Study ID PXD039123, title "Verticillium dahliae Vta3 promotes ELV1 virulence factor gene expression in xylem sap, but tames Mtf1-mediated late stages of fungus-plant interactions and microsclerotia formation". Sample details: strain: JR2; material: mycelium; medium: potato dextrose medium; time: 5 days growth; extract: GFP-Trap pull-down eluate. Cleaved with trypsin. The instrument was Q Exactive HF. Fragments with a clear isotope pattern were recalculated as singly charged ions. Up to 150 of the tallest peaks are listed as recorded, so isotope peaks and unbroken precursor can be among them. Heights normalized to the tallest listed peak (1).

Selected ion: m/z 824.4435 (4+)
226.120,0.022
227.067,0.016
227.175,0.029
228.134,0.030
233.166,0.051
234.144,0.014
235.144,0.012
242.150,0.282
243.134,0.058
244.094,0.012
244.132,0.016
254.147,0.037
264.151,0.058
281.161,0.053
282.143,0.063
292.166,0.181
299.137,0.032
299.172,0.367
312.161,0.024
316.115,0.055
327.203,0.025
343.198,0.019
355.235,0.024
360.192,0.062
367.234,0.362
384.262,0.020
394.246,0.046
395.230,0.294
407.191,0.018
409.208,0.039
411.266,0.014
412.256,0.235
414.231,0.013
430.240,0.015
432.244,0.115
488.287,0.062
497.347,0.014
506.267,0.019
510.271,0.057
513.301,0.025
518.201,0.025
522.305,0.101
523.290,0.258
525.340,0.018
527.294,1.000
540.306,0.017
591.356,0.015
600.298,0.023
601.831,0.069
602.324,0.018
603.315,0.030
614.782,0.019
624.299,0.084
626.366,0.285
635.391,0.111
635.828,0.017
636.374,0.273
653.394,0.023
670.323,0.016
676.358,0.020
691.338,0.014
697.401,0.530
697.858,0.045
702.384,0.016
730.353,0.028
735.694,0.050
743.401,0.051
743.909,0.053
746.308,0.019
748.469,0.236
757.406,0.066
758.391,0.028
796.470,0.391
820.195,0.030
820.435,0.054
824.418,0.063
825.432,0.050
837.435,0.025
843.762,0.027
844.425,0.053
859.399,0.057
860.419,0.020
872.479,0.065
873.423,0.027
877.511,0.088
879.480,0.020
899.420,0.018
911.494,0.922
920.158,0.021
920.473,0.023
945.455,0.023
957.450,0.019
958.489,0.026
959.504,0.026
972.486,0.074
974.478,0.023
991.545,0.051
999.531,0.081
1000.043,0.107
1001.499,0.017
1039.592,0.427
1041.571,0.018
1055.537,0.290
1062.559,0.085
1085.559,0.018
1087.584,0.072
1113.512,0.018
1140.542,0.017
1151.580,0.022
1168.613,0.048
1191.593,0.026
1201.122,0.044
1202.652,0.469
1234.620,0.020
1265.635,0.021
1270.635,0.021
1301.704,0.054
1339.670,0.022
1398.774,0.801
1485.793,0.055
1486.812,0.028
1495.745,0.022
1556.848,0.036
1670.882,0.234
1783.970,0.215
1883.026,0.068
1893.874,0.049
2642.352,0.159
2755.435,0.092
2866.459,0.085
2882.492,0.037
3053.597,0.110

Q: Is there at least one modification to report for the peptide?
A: Yes (carbamidomethylation on C10).

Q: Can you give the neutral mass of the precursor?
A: 3293.745 Da. Working: subtract the proton mass 1.00728 from the m/z, then multiply by 4.

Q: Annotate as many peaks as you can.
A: y4 = 430.240; y5 = 527.294; y5^2+ = 264.151; y6 = 626.366; y7 = 697.401; y8 = 796.470; y9 = 911.494; y10 = 1039.592; y11 = 1202.652; y11^2+ = 601.831; y12 = 1301.704; y13 = 1398.774; y14 = 1485.793; y14^2+ = 743.401; y15 = 1556.848; y16 = 1670.882; y17 = 1783.970; y18 = 1883.026; y19^2+ = 999.531; y23^3+ = 843.762; y24 = 2642.352; y25 = 2755.435; y28 = 3053.597; b2 = 242.150; b3 = 299.172; b4 = 412.256; b5 = 540.306; b6 = 653.394; y5-NH3 = 510.271; y26-NH3 = 2866.459; b3-H2O = 281.161; b3-NH3 = 282.143; b4-H2O = 394.246; b4-NH3 = 395.230; b5-H2O = 522.305; b5-NH3 = 523.290; b6-H2O = 635.391; b6-NH3 = 636.374; b7-H2O = 748.469; b8-H2O = 877.511; b9-H2O = 991.545; b10-H2O = 1151.580; b12-H2O^2+ = 697.858; a4 = 384.262; prec-NH3^4+ = 820.195; int(LI) = 227.175; int(LN) = 228.134; int(IE) = 243.134; int(EN) = 244.094; int(YK) = 292.166; int(VLN) = 327.203; int(KDV) = 343.198; int(LQL) = 355.235; int(PVY) = 360.192; int(VAVP) = 367.234; int(YKD) = 407.191; int(PVYK) = 488.287; int(NC(+57.02)KD) = 518.201; int(PVYKD) = 603.315; int(PVYKDV) = 702.384; y14^2+ M+1 = 743.909

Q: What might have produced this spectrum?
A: QLGLQLIENC(+57.02)KDVLNASPVYKDVAVPTGPR
Chance of being right: 0.99

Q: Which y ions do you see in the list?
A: y4, y5, y6, y7, y8, y9, y10, y11, y12, y13, y14, y15, y16, y17, y18, y19, y23, y24, y25 and y28.

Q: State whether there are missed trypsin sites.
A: 2, C-terminal to K11 and K21.